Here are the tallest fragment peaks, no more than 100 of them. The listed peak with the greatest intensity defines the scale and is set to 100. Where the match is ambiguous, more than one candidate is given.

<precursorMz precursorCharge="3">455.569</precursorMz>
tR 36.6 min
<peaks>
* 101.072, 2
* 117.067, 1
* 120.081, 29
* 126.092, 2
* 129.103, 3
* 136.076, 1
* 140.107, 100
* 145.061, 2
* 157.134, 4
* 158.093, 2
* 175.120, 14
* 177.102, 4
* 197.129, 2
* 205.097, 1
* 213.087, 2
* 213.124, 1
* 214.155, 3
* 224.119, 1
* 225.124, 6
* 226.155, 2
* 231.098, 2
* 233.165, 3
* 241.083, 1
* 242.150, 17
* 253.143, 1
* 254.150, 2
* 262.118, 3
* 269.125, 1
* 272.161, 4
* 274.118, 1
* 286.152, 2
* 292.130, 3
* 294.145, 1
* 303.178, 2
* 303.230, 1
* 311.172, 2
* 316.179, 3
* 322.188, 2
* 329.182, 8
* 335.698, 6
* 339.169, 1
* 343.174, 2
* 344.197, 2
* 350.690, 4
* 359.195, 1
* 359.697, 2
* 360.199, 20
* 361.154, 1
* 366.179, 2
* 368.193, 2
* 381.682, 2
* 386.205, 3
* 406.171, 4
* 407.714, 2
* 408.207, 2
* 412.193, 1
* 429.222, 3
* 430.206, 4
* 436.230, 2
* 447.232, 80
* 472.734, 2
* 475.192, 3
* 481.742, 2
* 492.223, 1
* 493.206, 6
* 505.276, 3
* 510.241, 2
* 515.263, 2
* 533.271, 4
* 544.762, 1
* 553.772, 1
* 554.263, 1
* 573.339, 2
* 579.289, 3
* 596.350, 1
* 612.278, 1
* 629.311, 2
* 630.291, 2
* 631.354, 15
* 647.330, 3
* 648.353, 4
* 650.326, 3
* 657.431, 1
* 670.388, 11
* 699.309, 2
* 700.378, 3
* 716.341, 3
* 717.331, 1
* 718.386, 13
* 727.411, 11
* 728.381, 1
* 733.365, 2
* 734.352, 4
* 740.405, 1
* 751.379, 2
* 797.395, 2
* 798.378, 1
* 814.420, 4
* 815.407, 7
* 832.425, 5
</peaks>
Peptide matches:
  GK(prop)SGFNSK(prop)SGQR 90%
PTMs: propionylation on K2 and propionylation on K8
Chemical formula: C57H93N19O20
Cleavages seen: 10 of 11
Taxon: Homo sapiens
Marked peaks:
m/z 175.120: y1
m/z 303.178: y2
m/z 360.199: y3
m/z 447.232: y4
m/z 224.119: y4(2+)
m/z 631.354: y5
m/z 316.179: y5(2+)
m/z 718.386: y6
m/z 359.697: y6(2+)
m/z 832.425: y7
m/z 242.150: b2
m/z 329.182: b3
m/z 386.205: b4
m/z 533.271: b5
m/z 734.352: b7
m/z 158.093: y1-NH3
m/z 286.152: y2-NH3
m/z 343.174: y3-NH3
m/z 429.222: y4-H2O
m/z 430.206: y4-NH3
m/z 700.378: y6-H2O
m/z 350.690: y6-H2O(2+)
m/z 814.420: y7-H2O
m/z 815.407: y7-NH3
m/z 407.714: y7-H2O(2+)
m/z 408.207: y7-NH3(2+)
m/z 481.742: y8-NH3(2+)
m/z 553.772: y10-NH3(2+)
m/z 225.124: b2-NH3
m/z 311.172: b3-H2O
m/z 368.193: b4-H2O
m/z 515.263: b5-H2O
m/z 629.311: b6-H2O
m/z 630.291: b6-NH3
m/z 716.341: b7-H2O
m/z 214.155: a2
m/z 505.276: a5
m/z 117.067: int(SG-CO)
m/z 145.061: int(SG)
m/z 177.102: int(GF-CO)
m/z 205.097: int(GF)
m/z 254.150: int(K(prop)S-H2O)
m/z 262.118: int(FN)
m/z 272.161: int(K(prop)S)
m/z 274.118: int(SGF-H2O)
m/z 292.130: int(SGF)
m/z 359.195: int(SK(prop)S)
m/z 406.171: int(SGFN)
m/z 101.072: Imm-Q
m/z 120.081: Imm-F

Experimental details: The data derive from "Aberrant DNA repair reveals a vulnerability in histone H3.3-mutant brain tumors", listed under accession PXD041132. The analysed material came from Homo sapiens. Experimental condition: strain: U2OS; material: cells (histone gel bands from total extract). Proteolysis was carried out with trypsin. Acquisition details: instrument Q Exactive HF, fragmentation HCD.